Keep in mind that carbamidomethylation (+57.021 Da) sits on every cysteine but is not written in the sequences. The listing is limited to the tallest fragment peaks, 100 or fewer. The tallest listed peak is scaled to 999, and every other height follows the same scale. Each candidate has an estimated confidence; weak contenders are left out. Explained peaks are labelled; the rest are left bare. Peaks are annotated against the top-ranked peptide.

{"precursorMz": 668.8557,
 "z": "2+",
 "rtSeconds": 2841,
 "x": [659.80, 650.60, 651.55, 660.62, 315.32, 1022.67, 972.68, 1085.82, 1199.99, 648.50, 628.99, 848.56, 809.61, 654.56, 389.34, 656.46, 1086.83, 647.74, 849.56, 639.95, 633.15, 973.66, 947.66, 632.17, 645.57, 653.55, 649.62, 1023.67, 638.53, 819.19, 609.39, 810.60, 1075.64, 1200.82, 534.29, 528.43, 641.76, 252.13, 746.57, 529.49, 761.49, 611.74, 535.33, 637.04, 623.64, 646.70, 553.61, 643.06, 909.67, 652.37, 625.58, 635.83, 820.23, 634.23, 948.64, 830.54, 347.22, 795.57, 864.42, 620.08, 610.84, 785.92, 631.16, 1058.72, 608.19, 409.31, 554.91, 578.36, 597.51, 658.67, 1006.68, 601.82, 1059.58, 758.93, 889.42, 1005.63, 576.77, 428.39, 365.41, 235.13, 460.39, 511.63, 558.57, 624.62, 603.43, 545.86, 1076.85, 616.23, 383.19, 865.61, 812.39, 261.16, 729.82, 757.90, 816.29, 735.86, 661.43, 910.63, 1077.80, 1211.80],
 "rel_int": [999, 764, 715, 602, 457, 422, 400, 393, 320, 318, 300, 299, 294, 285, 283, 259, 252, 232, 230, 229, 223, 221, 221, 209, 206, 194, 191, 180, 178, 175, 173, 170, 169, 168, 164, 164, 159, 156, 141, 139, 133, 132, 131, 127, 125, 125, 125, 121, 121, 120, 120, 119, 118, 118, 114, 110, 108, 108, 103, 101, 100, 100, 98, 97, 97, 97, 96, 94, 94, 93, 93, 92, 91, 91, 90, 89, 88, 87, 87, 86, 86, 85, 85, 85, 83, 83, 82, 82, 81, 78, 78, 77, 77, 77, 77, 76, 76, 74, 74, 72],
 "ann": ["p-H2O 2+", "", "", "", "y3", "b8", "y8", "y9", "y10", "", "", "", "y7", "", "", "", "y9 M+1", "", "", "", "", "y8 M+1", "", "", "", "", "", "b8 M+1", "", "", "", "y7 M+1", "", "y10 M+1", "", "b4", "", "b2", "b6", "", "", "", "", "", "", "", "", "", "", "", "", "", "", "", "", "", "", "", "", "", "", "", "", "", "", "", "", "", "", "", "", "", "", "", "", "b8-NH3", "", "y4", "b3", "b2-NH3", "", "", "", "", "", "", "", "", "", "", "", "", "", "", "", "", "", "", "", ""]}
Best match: HNLYFAYLPAK 0.99
Modified residues: none; Theoretical neutral mass: 1335.6976 Da; Precursor error: -0.5 ppm; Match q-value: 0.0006; Source protein: Transmembrane protein 63A (TMEM63A, A0A8C0MAS6); Residues: 838-848; Species: Canis lupus; Measured neutral mass: 1335.697 Da; Order taken from the database: F5-A6, P9-K11

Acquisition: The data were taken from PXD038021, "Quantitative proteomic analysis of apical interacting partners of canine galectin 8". Sample species: Canis lupus familiaris. The study asks which apical surface proteins of polarized canine epithelial cells bind extracellular galectin 8, which lengthens primary cilia. Apical proteins were biotinylated, incubated with GST-galectin 8, purified by two-step affinity purification and identified by GeLC-MS/MS in two independent experiments. Recorded for this sample: treatment: GST-galectin 8 pull-down; extract: apical biotinylation and two-step affinity purification. The protein sample was treated with trypsin for digestion. The instrument was LTQ Orbitrap Elite, and the fragmentation method was CID. Fragments were measured at unit resolution, so match them within 0.5 m/z.